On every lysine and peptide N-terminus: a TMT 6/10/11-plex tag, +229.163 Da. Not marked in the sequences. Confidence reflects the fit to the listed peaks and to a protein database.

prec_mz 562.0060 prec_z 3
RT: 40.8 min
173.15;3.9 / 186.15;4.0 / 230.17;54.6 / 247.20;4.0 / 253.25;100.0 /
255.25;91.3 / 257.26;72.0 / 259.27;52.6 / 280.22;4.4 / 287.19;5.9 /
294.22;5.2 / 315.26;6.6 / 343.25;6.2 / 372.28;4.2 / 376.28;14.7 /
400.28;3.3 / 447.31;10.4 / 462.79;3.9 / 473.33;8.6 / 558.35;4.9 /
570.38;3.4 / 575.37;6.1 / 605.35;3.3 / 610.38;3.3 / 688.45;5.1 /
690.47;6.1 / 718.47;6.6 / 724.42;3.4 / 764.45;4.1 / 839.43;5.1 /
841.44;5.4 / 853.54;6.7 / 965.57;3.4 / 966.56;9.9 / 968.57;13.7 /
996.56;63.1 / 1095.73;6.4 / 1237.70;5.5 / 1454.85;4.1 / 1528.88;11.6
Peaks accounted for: [(376.28, "y1"), (447.31, "y2"), (575.37, "y3"), (688.45, "y4"), (294.22, "b1++"), (718.47, "b2"), (996.56, "b4"), (1237.70, "b6"), (558.35, "y3-NH3"), (690.47, "a2"), (853.54, "a3"), (968.57, "a4"), (230.17, "whole tag")]
Best hit: KMYDIQAK
P(correct): 99%
Other possibilities: none close
Error: -2.2 ppm
Matched intensity: 32%
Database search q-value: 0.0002
Measured neutral mass: 1682.996 Da

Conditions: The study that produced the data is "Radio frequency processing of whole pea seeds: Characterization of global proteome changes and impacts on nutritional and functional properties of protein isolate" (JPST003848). The sample is from Lathyrus oleraceus subsp. oleraceus. Conditions of this sample: material: seed protein isolate. Proteins were cut into peptides with trypsin. Which instrument? Q Exactive.